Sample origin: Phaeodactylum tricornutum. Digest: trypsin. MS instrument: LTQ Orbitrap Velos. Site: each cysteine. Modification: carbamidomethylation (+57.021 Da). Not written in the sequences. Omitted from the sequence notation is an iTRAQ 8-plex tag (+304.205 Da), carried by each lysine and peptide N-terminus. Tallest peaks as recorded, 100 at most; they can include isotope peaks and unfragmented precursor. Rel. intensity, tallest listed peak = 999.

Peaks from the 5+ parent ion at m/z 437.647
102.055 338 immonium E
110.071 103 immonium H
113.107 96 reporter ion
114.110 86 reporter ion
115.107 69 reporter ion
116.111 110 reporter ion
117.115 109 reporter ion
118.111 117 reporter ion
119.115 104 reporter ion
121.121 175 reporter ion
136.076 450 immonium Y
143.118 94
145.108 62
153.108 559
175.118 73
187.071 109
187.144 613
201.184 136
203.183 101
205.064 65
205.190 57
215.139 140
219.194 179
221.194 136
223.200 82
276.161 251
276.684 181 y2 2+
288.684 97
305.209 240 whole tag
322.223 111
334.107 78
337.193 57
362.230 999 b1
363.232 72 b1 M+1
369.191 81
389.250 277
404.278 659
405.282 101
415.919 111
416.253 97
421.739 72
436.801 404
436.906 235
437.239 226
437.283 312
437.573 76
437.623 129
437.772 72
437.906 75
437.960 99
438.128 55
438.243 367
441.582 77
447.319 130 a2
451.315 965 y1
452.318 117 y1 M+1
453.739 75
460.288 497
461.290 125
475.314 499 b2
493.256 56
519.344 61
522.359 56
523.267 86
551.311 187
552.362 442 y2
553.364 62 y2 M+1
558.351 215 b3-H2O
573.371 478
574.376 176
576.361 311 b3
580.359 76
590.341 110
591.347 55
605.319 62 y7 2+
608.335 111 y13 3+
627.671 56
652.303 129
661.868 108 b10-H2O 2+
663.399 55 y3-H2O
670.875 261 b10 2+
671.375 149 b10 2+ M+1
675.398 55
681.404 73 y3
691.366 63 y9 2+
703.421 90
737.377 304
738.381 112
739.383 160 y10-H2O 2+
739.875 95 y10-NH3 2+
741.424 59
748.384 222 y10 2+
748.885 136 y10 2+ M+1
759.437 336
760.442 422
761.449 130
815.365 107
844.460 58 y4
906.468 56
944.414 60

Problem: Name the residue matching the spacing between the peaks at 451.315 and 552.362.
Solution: Subtraction gives 101.047, which matches the residue mass of threonine (T) (101.048).

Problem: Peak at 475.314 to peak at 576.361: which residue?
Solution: Observed difference: 101.047. Matching residue: threonine (T). Residue mass: 101.048.

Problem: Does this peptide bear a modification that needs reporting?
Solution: No.

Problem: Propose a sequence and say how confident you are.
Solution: GITINTAHVEYETK (confidence 99%)

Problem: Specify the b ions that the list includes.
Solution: b1, b2, b3 and b10.

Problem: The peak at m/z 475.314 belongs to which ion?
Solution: Assignment for m/z 475.314: b2, i.e. the first 2 residues (GI), charge 1+.

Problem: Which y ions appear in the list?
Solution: y1, y2, y3, y4, y7, y9, y10 and y13.